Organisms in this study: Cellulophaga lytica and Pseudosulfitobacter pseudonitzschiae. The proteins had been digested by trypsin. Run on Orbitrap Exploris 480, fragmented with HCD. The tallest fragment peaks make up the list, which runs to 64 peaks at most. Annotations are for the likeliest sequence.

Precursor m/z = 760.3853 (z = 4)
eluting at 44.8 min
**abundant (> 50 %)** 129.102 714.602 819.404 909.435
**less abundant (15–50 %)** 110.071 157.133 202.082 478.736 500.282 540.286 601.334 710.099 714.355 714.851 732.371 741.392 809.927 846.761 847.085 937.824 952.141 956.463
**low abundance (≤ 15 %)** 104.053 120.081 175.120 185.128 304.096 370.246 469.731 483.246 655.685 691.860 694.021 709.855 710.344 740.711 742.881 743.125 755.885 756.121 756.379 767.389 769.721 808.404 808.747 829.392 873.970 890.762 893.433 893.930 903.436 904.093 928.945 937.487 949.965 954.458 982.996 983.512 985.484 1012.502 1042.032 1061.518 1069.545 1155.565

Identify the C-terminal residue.
Residue: arginine (R).

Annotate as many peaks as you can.
175.120 y1 +R, 500.282 y4 +PVE, 601.334 y5 +T, 732.371 y6 +M, 819.404 y7 +S, 956.463 y8 +H, 478.736 y8²⁺, 1069.545 y9 +I, 691.860 y12²⁺ +EAI, 741.392 y13²⁺ +V, 809.927 y14²⁺ +H, 540.286 y14³⁺, 873.970 y15²⁺ +K, 655.685 y17³⁺ +AF, 694.021 y18³⁺ +D, 1155.565 y20²⁺ +DD, 808.404 y21³⁺ +I, 846.761 y22³⁺ +D, 909.435 y24³⁺ +GM, 952.141 y25³⁺ +K, 185.128 b2 +AL, 370.246 b4 +KG, 893.433 b16²⁺, 928.945 b17²⁺ +A, 985.484 b18²⁺ +I, 1042.032 b19²⁺ +I, 740.711 b20³⁺ +H, 769.721 b21³⁺ +S, 847.085 b23³⁺ +MT, 714.355 y6-H2O, 469.731 y8-H2O²⁺, 157.133 a2, 755.885 prec-H2O⁴⁺, 756.121 prec-NH3⁴⁺, 304.096 int. GMD, 104.053 immonium M, 110.071 immonium H, 120.081 immonium F, 756.379 prec-NH3⁴⁺ iso1, 893.930 b16²⁺ iso1

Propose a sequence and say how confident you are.
ALKGMDIDDDAFKHVEAIIHSMTPVER [0.99]